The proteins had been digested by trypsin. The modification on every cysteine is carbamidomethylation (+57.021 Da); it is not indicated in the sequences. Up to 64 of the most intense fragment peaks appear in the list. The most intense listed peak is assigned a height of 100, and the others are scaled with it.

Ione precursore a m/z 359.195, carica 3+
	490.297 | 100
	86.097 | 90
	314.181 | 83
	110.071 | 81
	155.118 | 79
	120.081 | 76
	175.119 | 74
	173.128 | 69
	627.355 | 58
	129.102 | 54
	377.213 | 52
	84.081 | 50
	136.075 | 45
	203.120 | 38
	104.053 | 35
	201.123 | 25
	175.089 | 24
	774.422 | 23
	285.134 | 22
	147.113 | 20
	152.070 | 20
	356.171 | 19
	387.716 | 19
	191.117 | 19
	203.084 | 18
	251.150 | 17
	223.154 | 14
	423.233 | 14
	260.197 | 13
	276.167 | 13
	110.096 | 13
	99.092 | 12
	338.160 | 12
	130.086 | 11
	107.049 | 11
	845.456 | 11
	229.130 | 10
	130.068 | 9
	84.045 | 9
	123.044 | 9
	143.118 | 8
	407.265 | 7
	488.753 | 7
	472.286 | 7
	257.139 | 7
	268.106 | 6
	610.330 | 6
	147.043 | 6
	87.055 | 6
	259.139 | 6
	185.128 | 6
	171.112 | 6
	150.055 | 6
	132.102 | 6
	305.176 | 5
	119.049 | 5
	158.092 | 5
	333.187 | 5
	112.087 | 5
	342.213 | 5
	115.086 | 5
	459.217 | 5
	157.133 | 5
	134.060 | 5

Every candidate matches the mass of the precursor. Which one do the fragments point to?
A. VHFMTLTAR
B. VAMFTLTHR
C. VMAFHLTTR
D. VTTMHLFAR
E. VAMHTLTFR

C; VMAFHLTTR. A count of matched b and y ions gives 2 for A, 7 for B, 11 for C, 4 for D and 6 for E.

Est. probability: 0.99
Peak identities: 175.119 y1 +R; 276.167 y2 +T; 377.213 y3 +T; 490.297 y4 +L; 627.355 y5 +H; 314.181 y5 2+; 774.422 y6 +F; 387.716 y6 2+; 845.456 y7 +A; 423.233 y7 2+; 488.753 y8 2+ +M; 158.092 y1-NH3; 259.139 y2-NH3; 472.286 y4-H2O; 610.330 y5-NH3; 305.176 y5-H2O 2+; 203.120 a2; 175.089 internal-MA-CO; 203.084 internal-MA; 223.154 internal-HL-CO; 251.150 internal-HL; 257.139 internal-FH-CO; 285.134 internal-FH; 356.171 internal-AFH; 86.097 Imm-L/I; 104.053 Imm-M; 110.071 Imm-H; 112.087 Imm-R-NH3; 120.081 Imm-F